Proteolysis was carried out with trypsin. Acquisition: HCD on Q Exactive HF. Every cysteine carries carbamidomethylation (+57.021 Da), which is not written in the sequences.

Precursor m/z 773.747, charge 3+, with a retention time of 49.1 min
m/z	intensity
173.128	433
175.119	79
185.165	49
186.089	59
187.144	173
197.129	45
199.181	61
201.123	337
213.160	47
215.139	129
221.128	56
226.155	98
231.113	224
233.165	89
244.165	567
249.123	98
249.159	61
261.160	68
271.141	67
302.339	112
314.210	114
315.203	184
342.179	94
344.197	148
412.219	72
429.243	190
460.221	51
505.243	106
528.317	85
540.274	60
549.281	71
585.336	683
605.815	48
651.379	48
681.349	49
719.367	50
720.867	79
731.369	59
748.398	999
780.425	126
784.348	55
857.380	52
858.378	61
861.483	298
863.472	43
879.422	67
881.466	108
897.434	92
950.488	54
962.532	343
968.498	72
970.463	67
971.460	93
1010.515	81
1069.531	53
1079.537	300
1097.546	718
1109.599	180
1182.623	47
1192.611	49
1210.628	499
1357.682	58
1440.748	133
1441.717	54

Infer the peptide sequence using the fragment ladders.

The uncharged mass of the precursor at m/z 773.747 (3+) is 2318.219 Da.

y-ion ladder, read starting at the C-terminus, from H2O plus a proton (19.018):
y2 244.165: +225.147 = a mass that would fit K + P
y3 315.203: +71.038 = A
y4 429.243: +114.040 = N
y5 528.317: +99.074 = V
y6 585.336: +57.019 = G
y7 748.398: +163.062 = Y
y8 861.483: +113.085 = L/I
y9 962.532: +101.049 = T
y10 1109.599: +147.067 = F
MH+ exceeds the last y ion by 1209.63, corresponding to an unassigned stretch

b ions in order from the N-terminus, measured from a proton (1.007):
b2 201.123: +200.116 = a mass that would fit L/I + S, or T + V
b3 314.210: +113.087 = L/I
b ion 651.379: +337.169 = an unassigned stretch
b ion 780.425: +129.046 = E
b ion 881.466: +101.041 = T
b ion 968.498: +87.032 = S
b ion 1097.546: +129.048 = E
b ion 1210.628: +113.082 = L/I
b ion 1357.682: +147.054 = F

Result: (200.116 Da)L(337.169 Da)ETSELFTLYGVNA(225.147 Da), incomplete where a mass is shown. Read L as L or I.

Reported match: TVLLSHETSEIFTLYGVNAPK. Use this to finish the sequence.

TV weighs 200.116, for the gap of 200.116.
LSH weighs 337.175, for the gap of 337.169.
PK weighs 225.148, for the gap of 225.147.
Total: 2318.216 Da calculated, 2318.219 Da from the precursor.

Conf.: 0.99
Fragment matches: 244.165 -> y2, 315.203 -> y3, 429.243 -> y4, 528.317 -> y5, 585.336 -> y6, 748.398 -> y7, 861.483 -> y8, 962.532 -> y9, 1109.599 -> y10, 201.123 -> b2, 314.210 -> b3, 651.379 -> b6, 780.425 -> b7, 881.466 -> b8, 968.498 -> b9, 1097.546 -> b10, 549.281 -> b10(2+), 1210.628 -> b11, 605.815 -> b11(2+), 1357.682 -> b12, 226.155 -> y2-18, 412.219 -> y4-17, 731.369 -> y7-17, 863.472 -> b8-18, 950.488 -> b9-18, 1079.537 -> b10-18, 540.274 -> b10-18(2+), 1192.611 -> b11-18, 1440.748 -> b13-18, 720.867 -> b13-18(2+), 173.128 -> a2, 185.165 -> VL-28 internal, 186.089 -> NA internal, 187.144 -> TL-28 internal, 197.129 -> TL-18 internal, 213.160 -> VL internal, 215.139 -> TL internal, 221.128 -> FT-28 internal, 231.113 -> FT-18 internal, 233.165 -> IF-28 internal, 249.123 -> FT internal, 261.160 -> IF internal, 271.141 -> GVN internal, 342.179 -> GVNA internal